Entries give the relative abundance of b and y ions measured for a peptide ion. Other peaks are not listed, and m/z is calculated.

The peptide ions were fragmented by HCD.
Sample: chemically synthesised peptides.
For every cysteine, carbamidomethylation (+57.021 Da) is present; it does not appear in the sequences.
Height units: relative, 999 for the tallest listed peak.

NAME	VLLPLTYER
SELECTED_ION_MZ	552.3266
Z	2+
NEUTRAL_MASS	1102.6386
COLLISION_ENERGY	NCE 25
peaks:
175.119/10 "y1"
213.160/999 "b2"
326.244/200 "b3"
389.708/629 "y6(2+)"
446.250/410 "y7(2+)"
467.225/20 "y3"
568.273/50 "y4"
681.357/30 "y5"
778.409/709 "y6"
891.493/150 "y7"
1004.578/20 "y8"
//

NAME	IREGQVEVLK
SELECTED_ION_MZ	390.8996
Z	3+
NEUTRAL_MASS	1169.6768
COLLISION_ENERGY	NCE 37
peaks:
147.113/999 "y1"
260.197/679 "y2"
270.192/190 "b2"
292.661/20 "b5(2+)"
342.195/40 "b6(2+)"
359.265/190 "y3"
399.235/90 "b3"
456.257/380 "b4"
488.308/230 "y4"
584.315/639 "b5"
587.376/80 "y5"
683.383/30 "b6"
812.426/50 "b7"
//

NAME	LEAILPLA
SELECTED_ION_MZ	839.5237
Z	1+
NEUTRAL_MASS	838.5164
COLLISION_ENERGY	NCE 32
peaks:
203.139/70 "y2"
243.134/220 "b2"
300.192/749 "y3"
314.171/999 "b3"
413.276/210 "y4"
427.255/779 "b4"
540.339/70 "b5"
637.392/40 "b6"
//

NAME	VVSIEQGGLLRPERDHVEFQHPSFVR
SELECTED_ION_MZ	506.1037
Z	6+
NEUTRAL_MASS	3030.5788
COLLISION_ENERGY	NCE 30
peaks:
175.119/64 "y1"
199.144/226 "b2"
286.176/64 "b3"
303.174/548 "y5(2+)"
371.703/97 "y6(2+)"
421.256/75 "y3"
508.288/236 "y4"
551.946/21 "y13(3+)"
605.341/999 "y5"
623.322/97 "y10(2+)"
691.852/32 "y11(2+)"
742.399/97 "y6"
792.749/97 "y20(3+)"
835.435/43 "y21(3+)"
870.458/21 "y7"
878.449/64 "y22(3+)"
//

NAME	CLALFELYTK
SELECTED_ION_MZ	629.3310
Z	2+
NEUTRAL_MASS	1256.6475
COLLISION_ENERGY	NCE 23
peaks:
147.113/30 "y1"
248.160/50 "y2"
274.122/430 "b2"
345.159/460 "b3"
411.224/70 "y3"
458.243/130 "b4"
492.774/10 "y8(2+)"
524.308/60 "y4"
605.312/30 "b5"
653.350/130 "y5"
734.354/20 "b6"
800.419/460 "y6"
847.438/20 "b7"
913.503/390 "y7"
984.540/999 "y8"
1010.502/20 "b8"
1097.624/40 "y9"
1111.549/10 "b9"
//

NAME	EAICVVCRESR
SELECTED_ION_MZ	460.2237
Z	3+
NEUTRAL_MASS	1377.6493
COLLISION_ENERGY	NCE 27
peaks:
201.087/30 "b2"
262.151/50 "y2"
274.151/10 "y4(2+)"
354.166/50 "y5(2+)"
403.701/240 "y6(2+)"
453.235/350 "y7(2+)"
533.250/999 "y8(2+)"
589.792/260 "y9(2+)"
625.311/50 "y10(2+)"
//

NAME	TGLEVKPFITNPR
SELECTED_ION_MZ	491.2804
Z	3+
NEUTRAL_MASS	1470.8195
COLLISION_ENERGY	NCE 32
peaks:
159.076/200 "b2"
175.119/20 "y1"
244.135/20 "y4(2+)"
272.172/90 "y2"
386.215/60 "y3"
401.203/50 "b4"
422.737/180 "y7(2+)"
486.785/190 "y8(2+)"
487.262/330 "y4"
500.271/20 "b5"
536.319/40 "y9(2+)"
600.346/140 "y5"
600.835/90 "b11(2+)"
657.382/100 "y11(2+)"
685.893/150 "y12(2+)"
747.415/90 "y6"
844.468/999 "y7"
872.488/30 "b8"
972.562/70 "y8"
1071.631/20 "y9"
//

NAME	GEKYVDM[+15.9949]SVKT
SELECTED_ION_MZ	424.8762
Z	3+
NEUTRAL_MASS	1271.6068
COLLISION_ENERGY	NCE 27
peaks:
120.066/490 "y1"
187.071/440 "b2"
217.634/30 "y4(2+)"
248.160/999 "y2"
289.153/30 "b5(2+)"
291.152/140 "y5(2+)"
315.166/200 "b3"
346.666/190 "b6(2+)"
347.229/320 "y3"
348.665/130 "y6(2+)"
398.199/80 "y7(2+)"
420.184/30 "b7(2+)"
434.261/999 "y4"
478.230/679 "b4"
479.731/20 "y8(2+)"
543.779/859 "y9(2+)"
577.298/549 "b5"
581.296/400 "y5"
608.300/30 "y10(2+)"
692.325/789 "b6"
696.323/420 "y6"
795.392/130 "y7"
926.392/60 "b8"
958.455/140 "y8"
1025.461/40 "b9"
//

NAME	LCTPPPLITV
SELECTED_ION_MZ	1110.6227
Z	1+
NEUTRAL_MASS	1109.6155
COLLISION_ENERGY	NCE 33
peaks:
219.134/10 "y2"
274.122/30 "b2"
375.170/20 "b3"
472.222/20 "b4"
542.355/90 "y5"
569.275/20 "b5"
639.408/659 "y6"
736.460/999 "y7"
779.412/30 "b7"
837.508/40 "y8"
892.496/20 "b8"
//

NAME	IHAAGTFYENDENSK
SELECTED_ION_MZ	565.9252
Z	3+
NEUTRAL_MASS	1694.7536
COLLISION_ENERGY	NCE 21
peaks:
147.113/32 "y1"
234.145/74 "y2"
251.150/42 "b2"
276.150/11 "b6(2+)"
322.187/21 "b3"
348.188/85 "y3"
349.685/96 "b7(2+)"
353.654/128 "y6(2+)"
393.224/21 "b4"
418.175/149 "y7(2+)"
431.216/244 "b8(2+)"
450.246/21 "b5"
477.230/138 "y4"
495.738/244 "b9(2+)"
499.707/574 "y8(2+)"
551.294/351 "b6"
552.759/53 "b10(2+)"
573.241/74 "y9(2+)"
592.257/255 "y5"
610.273/64 "b11(2+)"
674.794/21 "b12(2+)"
698.362/999 "b7"
706.300/755 "y6"
723.313/21 "y13(2+)"
731.815/21 "b13(2+)"
775.331/11 "b14(2+)"
835.343/500 "y7"
861.425/244 "b8"
990.468/64 "b9"
998.406/159 "y8"
//